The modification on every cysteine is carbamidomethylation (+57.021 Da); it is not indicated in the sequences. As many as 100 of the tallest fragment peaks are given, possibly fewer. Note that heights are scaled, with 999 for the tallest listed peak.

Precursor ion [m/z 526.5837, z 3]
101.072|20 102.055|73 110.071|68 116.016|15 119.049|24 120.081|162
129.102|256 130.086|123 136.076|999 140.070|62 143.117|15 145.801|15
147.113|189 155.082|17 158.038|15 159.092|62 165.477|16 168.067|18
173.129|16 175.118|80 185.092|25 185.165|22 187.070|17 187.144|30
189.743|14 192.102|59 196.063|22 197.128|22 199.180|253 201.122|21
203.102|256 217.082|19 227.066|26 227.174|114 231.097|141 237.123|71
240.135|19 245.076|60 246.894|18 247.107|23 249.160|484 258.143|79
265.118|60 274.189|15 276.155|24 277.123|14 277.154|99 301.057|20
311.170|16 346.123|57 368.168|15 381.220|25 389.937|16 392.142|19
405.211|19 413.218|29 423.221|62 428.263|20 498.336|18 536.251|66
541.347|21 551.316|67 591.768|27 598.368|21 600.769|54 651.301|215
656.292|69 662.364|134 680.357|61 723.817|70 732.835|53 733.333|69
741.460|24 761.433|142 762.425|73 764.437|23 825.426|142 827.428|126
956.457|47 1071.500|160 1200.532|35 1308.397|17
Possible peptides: {"LYTEDEFEKFEK": "high"}
Modifications: none
Elemental formula: C73H104N14O25
Error: -0.3 ppm
Matched intensity: 69%
Bonds covered: 11 of 11
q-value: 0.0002
Protein: ATP-dependent RNA helicase DHX33 (Dhx33, Q80VY9)
Organism: Mus musculus
Neutral mass: 1576.729 Da
Stretches of unproven order: none
Ion assignments:
102.06 → immonium E
120.08 → immonium F
129.10 → y1-H2O
130.09 → y1-NH3
136.08 → immonium Y
147.11 → y1
203.10 → internal TE-CO
217.08 → internal ED-CO
227.07 → internal ED-H2O
231.10 → internal TE
237.12 → internal YT-CO
245.08 → internal ED
247.11 → internal YT-H2O
249.16 → a2
258.14 → y2-H2O
265.12 → internal YT
276.16 → y2
277.15 → b2
346.12 → internal TED
392.14 → internal DEF
405.21 → y3-H2O
423.22 → y3
536.25 → y8^2
551.32 → y4
591.77 → y9-H2O^2
600.77 → y9^2
651.30 → y10^2
680.36 → y5
723.82 → y11-H2O^2
732.84 → y11^2
733.33 → y11^2+i
827.43 → y6
956.46 → y7
1071.50 → y8
1200.53 → y9

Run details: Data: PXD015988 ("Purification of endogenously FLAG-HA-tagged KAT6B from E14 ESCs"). This sample is of Mus musculus origin. The proteins had been digested by trypsin. The instrument was Orbitrap Fusion Lumos, and the fragmentation method was HCD.